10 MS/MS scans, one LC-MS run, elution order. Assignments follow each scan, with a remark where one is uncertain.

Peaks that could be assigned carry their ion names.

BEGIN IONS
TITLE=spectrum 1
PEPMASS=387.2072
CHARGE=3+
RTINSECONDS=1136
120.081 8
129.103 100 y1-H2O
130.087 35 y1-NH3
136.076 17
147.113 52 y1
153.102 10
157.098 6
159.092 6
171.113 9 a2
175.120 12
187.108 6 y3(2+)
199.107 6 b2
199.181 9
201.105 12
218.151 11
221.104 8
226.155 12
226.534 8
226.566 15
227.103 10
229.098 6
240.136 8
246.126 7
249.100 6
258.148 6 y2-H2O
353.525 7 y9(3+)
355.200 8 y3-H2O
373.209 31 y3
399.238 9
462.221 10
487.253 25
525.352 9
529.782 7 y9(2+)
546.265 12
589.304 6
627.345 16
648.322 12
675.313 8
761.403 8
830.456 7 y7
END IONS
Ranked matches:
#1 TPMTEKVPEK - very high
Monoisotopic mass: 1158.5955 Da | Precursor error: +3.7 ppm | Order taken from the database: T4-V7, P8-E9

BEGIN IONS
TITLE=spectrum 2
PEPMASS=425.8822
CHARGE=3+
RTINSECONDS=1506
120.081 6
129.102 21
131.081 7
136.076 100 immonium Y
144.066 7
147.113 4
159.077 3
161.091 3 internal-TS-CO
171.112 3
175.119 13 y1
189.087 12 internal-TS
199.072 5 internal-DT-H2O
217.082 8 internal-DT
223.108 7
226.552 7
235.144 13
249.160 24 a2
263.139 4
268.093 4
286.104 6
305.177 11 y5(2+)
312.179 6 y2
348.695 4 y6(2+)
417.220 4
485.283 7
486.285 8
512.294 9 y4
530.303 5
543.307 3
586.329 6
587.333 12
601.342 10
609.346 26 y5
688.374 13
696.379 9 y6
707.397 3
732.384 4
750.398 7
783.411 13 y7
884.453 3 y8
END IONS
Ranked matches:
#1 YIDTSSPSIHR - very high
Monoisotopic mass: 1274.6255 Da | Precursor error: -0.6 ppm | Order taken from the database: Y1-D3, S8-I9

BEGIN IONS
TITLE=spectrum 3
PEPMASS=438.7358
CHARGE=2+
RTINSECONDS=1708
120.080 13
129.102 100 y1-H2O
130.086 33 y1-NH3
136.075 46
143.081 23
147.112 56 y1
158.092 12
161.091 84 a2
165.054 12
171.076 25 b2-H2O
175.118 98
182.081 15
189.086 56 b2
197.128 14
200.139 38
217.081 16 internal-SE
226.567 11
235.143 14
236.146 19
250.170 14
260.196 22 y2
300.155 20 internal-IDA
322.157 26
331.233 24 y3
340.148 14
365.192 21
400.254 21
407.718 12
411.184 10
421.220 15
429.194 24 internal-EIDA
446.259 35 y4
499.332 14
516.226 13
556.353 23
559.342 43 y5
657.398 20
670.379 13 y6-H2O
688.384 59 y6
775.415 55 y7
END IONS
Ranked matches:
#1 TSEIDAIK - very high
Monoisotopic mass: 875.4600 Da | Precursor error: -3.4 ppm | Order taken from the database: none

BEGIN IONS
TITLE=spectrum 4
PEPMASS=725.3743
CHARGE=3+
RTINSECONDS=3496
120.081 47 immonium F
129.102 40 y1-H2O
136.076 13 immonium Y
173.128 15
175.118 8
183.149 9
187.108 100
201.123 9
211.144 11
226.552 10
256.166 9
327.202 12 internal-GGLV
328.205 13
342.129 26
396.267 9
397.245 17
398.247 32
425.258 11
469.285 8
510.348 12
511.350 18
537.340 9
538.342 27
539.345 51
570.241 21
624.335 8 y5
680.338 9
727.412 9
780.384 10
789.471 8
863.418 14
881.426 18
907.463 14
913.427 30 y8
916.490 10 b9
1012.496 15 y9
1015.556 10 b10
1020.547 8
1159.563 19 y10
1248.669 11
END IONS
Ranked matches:
#1 IKQFGDGGLVFVSSDYGKEK - high
Monoisotopic mass: 2173.1055 Da | Precursor error: -2.1 ppm | Order taken from the database: I1-L9, S13-D15, Y16-K20

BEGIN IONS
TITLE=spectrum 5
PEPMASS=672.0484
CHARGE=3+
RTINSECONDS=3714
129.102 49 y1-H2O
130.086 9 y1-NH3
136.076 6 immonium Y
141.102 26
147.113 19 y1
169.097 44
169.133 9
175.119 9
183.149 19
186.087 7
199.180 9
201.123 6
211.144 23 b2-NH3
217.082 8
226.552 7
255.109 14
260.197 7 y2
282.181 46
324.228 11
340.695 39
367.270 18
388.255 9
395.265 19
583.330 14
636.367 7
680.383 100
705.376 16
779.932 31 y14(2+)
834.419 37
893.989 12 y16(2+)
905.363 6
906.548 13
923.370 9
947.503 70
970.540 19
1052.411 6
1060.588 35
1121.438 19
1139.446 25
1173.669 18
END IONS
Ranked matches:
#1 KVDIPSYQVRPGDVISIK - low
Apparently also in the isolation window: APLIIETSEGAIK, 2+, precursor 671.38. Ions: 169.097 is b2, 282.181 is b3, 388.255 is y4, 395.265 is b4, 705.376 is y7, 834.419 is y8, 947.503 is y9, 1060.588 is y10, 1173.669 is y11

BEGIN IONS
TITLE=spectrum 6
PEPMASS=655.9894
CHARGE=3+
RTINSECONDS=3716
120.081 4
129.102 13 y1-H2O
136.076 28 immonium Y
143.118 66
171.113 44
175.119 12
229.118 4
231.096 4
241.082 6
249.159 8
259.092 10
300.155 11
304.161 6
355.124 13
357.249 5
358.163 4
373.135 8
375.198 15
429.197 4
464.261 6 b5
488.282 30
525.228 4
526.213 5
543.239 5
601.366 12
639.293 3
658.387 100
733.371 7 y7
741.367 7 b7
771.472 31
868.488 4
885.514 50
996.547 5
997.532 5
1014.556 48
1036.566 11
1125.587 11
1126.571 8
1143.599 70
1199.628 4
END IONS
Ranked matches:
#1 HGGIVYNYSELGLEEASK - low

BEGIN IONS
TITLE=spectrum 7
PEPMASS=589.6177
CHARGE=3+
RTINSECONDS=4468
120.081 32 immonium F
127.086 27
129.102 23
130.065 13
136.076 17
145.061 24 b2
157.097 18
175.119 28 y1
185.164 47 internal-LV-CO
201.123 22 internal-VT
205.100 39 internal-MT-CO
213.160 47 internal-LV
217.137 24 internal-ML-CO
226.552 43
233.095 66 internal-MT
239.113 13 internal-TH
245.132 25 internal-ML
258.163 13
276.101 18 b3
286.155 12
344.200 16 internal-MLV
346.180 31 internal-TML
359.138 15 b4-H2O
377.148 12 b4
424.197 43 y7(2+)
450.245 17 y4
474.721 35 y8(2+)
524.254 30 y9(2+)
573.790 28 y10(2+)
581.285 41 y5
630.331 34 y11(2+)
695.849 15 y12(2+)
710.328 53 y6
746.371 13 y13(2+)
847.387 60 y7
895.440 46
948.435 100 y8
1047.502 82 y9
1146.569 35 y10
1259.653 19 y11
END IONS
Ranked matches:
#1 SGMTMLVVTHEMGFAR - very high
Monoisotopic mass: 1765.8314 Da | Precursor error: -0.1 ppm | Order taken from the database: S1-G2, G13-A15

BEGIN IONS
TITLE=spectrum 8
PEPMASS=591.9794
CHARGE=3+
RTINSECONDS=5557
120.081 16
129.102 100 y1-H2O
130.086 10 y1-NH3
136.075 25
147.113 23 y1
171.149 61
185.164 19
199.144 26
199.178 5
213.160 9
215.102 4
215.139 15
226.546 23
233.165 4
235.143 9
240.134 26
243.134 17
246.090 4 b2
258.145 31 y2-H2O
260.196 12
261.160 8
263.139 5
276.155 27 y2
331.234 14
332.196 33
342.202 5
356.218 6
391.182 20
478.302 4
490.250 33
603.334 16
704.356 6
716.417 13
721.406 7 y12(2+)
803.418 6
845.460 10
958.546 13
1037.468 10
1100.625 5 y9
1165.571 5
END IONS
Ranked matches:
#1 MNSPMLLEALRELEK - high
Monoisotopic mass: 1772.9165 Da | Precursor error: -0.1 ppm | Order taken from the database: M1-N2, P4-L6, L7-L13

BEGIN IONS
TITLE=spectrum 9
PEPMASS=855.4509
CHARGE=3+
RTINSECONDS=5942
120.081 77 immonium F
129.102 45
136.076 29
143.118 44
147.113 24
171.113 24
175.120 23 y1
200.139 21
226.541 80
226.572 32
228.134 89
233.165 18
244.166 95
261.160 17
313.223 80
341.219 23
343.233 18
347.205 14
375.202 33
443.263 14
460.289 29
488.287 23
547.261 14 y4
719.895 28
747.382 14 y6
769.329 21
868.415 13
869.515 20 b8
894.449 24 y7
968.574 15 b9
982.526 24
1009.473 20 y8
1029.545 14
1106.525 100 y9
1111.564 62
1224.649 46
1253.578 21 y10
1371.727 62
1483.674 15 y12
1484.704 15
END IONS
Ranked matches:
#1 SLKQIGIEVITEFPDFTVWADR - high
Monoisotopic mass: 2563.3322 Da | Precursor error: -0.5 ppm | Order taken from the database: S1-E8, T11-E12, T17-V18, W19-D21

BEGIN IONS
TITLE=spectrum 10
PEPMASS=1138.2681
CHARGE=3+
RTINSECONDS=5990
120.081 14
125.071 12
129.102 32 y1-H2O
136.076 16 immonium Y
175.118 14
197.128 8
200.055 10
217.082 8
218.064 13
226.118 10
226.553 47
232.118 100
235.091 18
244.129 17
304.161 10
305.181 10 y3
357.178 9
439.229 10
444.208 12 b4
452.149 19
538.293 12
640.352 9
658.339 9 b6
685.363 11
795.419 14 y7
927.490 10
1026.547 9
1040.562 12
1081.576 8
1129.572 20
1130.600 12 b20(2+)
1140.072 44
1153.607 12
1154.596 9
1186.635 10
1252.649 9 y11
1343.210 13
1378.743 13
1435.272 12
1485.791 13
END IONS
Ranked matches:
#1 ADKETLATLVSRVELLEEYVNMIYDVLGTK - low

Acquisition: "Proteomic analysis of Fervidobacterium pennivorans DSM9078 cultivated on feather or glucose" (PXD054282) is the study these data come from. The sample was prepared from Fervidobacterium pennivorans DSM 9078. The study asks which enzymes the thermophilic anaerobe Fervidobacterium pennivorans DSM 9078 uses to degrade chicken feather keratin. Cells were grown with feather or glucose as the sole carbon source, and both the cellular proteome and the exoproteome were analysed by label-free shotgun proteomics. Proteins were extracted by bead-beating, briefly run into SDS-PAGE as a single band, alkylated and digested with trypsin. Peptides were analysed on an Orbitrap Exploris 480 in data-dependent mode and quantified by spectral counting. The sample: strain: DSM 9078; genome: CP003260. Enzymatic digestion was performed using trypsin. The mass spectrometer used for acquisition was Orbitrap Exploris 480.